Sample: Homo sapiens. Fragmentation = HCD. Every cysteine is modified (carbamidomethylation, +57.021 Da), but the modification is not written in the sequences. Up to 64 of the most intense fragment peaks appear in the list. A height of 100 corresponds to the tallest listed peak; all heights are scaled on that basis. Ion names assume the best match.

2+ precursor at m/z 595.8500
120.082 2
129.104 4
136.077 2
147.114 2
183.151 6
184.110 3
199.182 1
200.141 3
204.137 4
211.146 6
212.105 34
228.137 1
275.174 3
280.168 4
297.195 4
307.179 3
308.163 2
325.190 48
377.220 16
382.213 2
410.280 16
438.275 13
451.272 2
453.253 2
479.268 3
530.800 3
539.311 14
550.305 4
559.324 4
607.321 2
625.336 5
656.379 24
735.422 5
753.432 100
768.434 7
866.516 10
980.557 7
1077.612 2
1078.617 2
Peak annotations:
m/z 129.104: y1-H2O
m/z 147.114: y1
m/z 183.151: a2
m/z 184.110: int. PN-CO
m/z 200.141: int. NL-CO
m/z 204.137: y2
m/z 211.146: b2
m/z 212.105: int. PN
m/z 228.137: int. NL
m/z 275.174: y3
m/z 280.168: y7 2+
m/z 297.195: a3
m/z 307.179: b3-H2O
m/z 308.163: b3-NH3
m/z 325.190: b3
m/z 377.220: y9 2+
m/z 382.213: int. PGGGL
m/z 410.280: a4
m/z 438.275: b4
m/z 479.268: int. PPGGGL
m/z 530.800: y12-NH3 2+
m/z 539.311: y12 2+
m/z 559.324: y7
m/z 656.379: y8
m/z 753.432: y9
m/z 866.516: y10
m/z 980.557: y11
m/z 1077.612: y12
m/z 1078.617: y12 M+1
Best match: IPNLPPGGGLAGK
Est. probability: 99%
Monoisotopic mass: 1189.6819 Da | Mass error: +3.0 ppm | Intensity explained: 92% | Cleavages seen: 9 of 12 | Protein: Protein phosphatase 1B (PPM1B, O75688) | Order not shown by the fragments: G7-L10